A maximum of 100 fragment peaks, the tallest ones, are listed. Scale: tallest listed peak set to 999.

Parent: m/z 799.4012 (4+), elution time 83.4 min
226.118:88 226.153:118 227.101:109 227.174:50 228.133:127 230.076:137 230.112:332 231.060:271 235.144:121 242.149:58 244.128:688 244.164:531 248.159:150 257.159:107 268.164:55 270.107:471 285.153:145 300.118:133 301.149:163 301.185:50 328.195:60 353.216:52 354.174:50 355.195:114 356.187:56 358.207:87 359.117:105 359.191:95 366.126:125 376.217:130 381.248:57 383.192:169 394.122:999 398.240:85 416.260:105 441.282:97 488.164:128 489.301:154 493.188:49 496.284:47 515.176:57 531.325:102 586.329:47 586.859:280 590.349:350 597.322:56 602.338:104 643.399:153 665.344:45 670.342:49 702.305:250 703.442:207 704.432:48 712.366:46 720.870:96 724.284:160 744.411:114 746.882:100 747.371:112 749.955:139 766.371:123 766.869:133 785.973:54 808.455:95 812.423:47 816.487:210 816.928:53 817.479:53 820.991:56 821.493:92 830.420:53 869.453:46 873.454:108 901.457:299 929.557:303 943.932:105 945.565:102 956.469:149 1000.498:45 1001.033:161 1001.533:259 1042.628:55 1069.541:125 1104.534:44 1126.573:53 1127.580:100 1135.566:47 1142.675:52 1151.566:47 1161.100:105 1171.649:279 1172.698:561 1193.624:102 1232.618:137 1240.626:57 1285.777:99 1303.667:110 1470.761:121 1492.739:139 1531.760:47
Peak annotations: 231.060 -> b2, 248.159 -> y2, 268.164 -> int. PLG, 270.107 -> int. PGD, 358.207 -> y3-H2O, 359.191 -> y3-NH3, 366.126 -> a3, 376.217 -> y3, 381.248 -> int. PLGL, 383.192 -> int. PGDL, 394.122 -> b3, 489.301 -> y4, 493.188 -> b4, 586.329 -> y10²⁺, 590.349 -> y5, 703.442 -> y6, 746.882 -> y13²⁺, 901.457 -> y25³⁺, 945.565 -> y8, 1001.033 -> y18²⁺, 1001.533 -> y18²⁺ iso1, 1171.649 -> y10, 1492.739 -> y13, 1531.760 -> y28-NH3²⁺
Peptide call: DDYVPGDLGFDPLGLKPSDPEELITLQTK, carrying a sodium ion in place of a proton (+21.982 Da) at an undetermined site
Match confidence: about even, 40%
Close rivals: something else (about even, 60%)
Neutral mass: 3193.576 Da

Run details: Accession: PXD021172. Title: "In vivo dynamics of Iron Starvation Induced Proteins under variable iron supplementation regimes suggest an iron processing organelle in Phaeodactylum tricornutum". Organism(s): Phaeodactylum tricornutum. Recorded for this sample: material: cells. Protein digestion was performed with trypsin. Mass spectrometer: Q Exactive Plus.